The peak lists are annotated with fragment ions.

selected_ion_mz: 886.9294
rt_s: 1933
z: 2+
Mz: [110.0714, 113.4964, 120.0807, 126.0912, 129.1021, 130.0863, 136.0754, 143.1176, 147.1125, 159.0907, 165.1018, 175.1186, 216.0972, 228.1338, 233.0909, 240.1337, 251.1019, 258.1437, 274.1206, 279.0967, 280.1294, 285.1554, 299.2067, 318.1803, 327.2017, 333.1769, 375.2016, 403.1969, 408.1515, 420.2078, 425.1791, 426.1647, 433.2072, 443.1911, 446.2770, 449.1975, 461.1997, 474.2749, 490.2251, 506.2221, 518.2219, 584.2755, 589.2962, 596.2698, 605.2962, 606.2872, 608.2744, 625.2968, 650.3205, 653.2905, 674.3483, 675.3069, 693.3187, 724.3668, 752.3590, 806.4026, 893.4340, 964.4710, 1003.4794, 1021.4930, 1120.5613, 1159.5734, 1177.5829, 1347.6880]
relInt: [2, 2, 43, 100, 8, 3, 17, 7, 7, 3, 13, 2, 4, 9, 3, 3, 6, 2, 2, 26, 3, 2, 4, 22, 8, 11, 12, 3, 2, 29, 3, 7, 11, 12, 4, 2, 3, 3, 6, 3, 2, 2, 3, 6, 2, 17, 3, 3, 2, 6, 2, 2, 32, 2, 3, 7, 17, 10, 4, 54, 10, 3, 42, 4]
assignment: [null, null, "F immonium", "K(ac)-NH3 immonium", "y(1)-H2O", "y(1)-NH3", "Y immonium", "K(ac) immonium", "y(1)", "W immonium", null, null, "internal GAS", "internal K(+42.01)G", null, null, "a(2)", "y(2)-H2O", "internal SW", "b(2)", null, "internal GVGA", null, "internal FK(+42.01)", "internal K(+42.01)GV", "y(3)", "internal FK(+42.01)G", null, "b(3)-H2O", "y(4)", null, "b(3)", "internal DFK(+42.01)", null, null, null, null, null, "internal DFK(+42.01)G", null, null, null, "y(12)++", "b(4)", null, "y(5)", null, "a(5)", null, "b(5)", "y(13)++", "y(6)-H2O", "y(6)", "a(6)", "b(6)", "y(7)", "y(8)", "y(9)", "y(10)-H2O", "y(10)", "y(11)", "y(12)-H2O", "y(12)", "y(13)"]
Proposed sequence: YDFK(+42.01)GVGASISWSGEK - very strong, 99%
Formula: C81H117N19O26 | Mass error: +1.4 ppm | Share of listed intensity explained: 88% | Protein: Nucleotide-binding protein SCO4614 (SCO4614, Q9F2U7) | Protein positions: 32-47

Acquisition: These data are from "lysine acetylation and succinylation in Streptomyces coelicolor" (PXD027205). Source organism: Streptomyces coelicolor. The study maps lysine acetylation and succinylation in Streptomyces coelicolor and tests how deleting the sirtuin-type deacylases CobB1 and CobB2 changes them. Wild type was profiled for the acetylome, and wild type, ∆SccobB1 and ∆SccobB2 were quantified in three biological replicates after antibody enrichment of acetylated or succinylated peptides. Sample conditions: strain: M145; material: mycelium cells; medium: TSB with 50 mM glucose; time: log phase, 2 days. Cleaved with trypsin. Precursors were fragmented using HCD; instrument: Q Exactive HF-X.